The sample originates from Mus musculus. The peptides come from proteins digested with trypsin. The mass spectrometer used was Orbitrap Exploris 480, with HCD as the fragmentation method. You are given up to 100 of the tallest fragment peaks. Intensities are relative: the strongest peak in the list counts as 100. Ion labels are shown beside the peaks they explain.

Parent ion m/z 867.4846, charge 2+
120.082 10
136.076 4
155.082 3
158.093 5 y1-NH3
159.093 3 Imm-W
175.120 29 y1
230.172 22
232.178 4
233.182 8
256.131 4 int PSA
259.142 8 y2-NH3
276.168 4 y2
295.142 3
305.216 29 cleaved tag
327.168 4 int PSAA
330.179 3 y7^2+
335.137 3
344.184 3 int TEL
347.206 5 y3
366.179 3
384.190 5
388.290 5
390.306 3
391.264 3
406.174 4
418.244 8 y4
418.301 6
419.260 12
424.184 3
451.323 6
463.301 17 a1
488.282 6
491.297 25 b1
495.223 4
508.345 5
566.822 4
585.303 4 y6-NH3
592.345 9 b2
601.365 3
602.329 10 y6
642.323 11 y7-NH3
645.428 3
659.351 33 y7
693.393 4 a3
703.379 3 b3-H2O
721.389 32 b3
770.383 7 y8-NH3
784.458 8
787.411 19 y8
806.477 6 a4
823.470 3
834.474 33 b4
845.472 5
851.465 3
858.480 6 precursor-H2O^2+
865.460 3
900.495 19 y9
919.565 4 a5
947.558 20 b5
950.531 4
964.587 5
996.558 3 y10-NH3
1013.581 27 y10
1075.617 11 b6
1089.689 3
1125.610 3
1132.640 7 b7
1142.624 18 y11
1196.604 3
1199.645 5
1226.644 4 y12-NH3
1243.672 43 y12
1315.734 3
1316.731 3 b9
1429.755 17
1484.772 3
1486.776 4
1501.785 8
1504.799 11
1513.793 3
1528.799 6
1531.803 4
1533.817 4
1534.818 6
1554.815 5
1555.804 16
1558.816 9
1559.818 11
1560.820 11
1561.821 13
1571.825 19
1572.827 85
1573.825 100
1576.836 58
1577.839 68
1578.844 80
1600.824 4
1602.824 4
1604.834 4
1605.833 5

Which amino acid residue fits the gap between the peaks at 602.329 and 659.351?
The match is glycine (G): gap 57.022, residue mass 57.021.

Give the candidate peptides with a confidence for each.
* [+304.2071]-WTELLQGPSAATR 99%

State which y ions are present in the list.
y1, y2, y3, y4, y6, y7, y8, y9, y10, y11 and y12.

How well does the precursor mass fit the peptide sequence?
m/z (calc) = 867.4789; error = +6.6 ppm.